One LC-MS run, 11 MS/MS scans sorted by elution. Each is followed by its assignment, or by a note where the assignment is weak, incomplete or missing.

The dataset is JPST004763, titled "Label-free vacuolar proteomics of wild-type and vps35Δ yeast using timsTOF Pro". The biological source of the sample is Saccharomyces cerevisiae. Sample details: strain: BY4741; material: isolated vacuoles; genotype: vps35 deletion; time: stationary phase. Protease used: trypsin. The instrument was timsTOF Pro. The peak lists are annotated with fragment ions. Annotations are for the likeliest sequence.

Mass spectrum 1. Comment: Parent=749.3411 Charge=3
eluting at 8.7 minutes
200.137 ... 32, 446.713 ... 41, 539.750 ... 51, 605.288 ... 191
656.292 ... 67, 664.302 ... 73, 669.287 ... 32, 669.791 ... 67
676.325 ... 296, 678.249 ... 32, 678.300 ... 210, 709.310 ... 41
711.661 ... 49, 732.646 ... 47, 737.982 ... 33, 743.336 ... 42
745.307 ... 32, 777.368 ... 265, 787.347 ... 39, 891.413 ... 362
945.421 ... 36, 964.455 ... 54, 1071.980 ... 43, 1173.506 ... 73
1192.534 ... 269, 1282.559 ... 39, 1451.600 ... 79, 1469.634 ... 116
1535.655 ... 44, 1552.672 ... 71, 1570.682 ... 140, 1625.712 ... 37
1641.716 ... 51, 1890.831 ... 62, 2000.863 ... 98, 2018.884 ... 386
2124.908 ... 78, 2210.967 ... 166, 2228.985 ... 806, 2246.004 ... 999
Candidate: unassigned

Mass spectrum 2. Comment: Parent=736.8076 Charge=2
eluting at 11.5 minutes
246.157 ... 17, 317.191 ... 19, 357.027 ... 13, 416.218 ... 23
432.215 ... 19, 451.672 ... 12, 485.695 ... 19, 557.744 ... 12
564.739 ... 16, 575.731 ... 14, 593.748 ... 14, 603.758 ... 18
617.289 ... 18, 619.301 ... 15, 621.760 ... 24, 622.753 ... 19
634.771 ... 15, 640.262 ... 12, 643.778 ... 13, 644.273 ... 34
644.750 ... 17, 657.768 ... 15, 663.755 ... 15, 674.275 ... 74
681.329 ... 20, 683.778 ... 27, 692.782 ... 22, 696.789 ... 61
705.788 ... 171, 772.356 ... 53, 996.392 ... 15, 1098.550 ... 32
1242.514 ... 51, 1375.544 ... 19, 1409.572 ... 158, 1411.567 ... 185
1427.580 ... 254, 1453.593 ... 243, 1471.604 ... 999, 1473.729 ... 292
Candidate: unknown

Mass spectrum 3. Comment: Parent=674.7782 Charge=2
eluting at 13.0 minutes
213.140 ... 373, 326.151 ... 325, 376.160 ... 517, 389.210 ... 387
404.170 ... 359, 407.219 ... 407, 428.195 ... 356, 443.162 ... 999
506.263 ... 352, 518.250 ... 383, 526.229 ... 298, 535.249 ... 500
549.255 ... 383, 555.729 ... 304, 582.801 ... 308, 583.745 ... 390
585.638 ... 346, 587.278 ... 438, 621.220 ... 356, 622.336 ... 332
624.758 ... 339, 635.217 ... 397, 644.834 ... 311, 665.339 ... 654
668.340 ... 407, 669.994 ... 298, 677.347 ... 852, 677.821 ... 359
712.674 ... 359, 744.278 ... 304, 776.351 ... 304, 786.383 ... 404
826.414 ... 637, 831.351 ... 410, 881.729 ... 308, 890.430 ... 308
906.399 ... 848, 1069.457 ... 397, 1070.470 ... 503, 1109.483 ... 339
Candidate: unknown

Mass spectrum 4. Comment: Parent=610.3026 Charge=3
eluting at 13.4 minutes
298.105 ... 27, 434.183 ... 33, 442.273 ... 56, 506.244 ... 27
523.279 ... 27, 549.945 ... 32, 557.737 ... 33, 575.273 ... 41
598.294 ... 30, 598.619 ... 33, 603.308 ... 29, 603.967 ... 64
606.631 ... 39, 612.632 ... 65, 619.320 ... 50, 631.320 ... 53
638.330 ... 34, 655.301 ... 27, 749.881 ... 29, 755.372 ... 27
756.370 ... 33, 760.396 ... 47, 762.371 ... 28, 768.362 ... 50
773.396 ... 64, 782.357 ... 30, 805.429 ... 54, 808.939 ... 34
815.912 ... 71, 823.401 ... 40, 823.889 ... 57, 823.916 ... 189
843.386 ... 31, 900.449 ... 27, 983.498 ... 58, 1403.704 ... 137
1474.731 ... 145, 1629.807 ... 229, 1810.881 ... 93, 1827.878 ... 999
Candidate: no reliable match

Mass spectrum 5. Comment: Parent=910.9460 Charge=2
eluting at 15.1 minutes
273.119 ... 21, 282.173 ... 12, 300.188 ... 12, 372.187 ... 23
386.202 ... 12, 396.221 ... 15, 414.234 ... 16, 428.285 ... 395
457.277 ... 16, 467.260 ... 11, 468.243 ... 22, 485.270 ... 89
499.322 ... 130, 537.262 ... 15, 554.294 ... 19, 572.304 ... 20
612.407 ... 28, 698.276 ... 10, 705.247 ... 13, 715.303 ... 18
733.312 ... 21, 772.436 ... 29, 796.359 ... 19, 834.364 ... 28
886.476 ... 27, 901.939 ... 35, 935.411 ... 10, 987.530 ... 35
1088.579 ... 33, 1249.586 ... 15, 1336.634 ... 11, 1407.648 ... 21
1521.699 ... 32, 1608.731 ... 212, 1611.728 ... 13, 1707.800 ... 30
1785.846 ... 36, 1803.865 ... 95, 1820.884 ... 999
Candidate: unidentified

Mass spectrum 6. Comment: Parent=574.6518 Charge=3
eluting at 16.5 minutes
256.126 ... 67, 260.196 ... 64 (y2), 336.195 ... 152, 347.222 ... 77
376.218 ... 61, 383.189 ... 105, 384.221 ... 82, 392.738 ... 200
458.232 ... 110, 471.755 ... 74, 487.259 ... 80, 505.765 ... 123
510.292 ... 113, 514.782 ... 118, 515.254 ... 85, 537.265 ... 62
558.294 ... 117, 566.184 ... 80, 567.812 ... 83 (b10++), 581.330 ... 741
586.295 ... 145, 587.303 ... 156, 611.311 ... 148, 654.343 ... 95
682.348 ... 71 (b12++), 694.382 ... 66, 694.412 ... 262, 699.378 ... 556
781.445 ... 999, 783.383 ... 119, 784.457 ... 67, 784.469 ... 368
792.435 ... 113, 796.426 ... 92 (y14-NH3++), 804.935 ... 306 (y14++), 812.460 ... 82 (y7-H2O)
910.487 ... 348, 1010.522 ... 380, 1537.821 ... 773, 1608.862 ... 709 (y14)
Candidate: IRLHGNSNNKNDVLK (prob. 50%) or anything else (prob. 50%)

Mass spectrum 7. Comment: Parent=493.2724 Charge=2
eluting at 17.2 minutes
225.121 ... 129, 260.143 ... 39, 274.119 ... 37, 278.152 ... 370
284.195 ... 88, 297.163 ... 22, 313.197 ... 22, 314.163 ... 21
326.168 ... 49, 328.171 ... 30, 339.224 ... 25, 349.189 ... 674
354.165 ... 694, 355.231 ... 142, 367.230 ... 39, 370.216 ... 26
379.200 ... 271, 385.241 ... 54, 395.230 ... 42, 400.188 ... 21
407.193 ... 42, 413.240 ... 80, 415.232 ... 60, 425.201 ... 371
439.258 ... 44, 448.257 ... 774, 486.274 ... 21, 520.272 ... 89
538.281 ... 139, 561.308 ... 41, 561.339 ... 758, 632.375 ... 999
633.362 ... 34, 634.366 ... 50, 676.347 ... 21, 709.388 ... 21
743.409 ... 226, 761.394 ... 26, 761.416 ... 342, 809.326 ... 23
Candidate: none found

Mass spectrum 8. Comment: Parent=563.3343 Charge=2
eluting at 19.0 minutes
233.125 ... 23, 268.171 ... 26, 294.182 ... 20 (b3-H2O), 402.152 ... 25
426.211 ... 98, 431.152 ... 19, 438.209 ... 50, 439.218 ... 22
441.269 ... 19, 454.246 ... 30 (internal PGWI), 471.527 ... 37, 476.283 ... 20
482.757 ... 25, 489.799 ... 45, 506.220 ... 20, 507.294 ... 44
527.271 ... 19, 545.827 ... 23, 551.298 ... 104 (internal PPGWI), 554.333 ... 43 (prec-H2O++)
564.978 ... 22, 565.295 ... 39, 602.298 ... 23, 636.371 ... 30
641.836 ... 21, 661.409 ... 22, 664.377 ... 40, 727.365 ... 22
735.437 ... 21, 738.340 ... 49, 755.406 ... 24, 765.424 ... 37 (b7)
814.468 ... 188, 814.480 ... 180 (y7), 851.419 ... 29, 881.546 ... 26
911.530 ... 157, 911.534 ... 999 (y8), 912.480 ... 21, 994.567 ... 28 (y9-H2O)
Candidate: ITPPGWIITK (prob. 35%) or anything else (prob. 65%)

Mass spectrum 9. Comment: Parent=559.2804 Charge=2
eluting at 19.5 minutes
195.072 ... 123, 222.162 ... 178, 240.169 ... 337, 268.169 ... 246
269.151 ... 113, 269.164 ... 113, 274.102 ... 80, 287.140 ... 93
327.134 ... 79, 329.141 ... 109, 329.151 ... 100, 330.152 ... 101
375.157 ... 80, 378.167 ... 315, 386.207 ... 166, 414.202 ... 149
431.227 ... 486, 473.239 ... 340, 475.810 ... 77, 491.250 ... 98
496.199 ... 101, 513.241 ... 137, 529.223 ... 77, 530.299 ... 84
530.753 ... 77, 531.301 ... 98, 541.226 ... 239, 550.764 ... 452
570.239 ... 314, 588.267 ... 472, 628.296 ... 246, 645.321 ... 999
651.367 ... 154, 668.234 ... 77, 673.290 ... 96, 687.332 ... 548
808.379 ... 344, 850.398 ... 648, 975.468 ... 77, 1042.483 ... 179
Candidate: unidentified

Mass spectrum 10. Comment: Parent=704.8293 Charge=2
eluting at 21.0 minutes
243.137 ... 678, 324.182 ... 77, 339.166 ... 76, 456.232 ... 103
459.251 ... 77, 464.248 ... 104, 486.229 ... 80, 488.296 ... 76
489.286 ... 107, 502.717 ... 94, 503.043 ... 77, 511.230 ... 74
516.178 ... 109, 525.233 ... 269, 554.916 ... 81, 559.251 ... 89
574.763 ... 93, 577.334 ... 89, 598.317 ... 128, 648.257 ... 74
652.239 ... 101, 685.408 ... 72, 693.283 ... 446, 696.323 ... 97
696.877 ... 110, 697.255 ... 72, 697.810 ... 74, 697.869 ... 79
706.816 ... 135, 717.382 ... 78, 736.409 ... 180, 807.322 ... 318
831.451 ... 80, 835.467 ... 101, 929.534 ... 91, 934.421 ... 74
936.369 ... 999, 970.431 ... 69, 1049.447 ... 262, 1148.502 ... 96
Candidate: not identified

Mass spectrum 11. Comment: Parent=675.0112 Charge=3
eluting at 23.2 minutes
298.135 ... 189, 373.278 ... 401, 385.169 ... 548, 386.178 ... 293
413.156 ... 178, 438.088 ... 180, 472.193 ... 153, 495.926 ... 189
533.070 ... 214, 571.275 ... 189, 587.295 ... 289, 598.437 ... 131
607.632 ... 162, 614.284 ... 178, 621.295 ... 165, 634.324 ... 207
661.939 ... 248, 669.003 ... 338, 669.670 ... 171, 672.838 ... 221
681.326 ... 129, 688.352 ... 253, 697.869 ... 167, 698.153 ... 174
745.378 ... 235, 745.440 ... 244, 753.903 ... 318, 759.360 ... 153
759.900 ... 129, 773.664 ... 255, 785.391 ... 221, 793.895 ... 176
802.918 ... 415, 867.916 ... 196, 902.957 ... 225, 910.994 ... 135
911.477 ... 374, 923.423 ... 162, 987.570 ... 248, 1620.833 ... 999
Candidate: not identified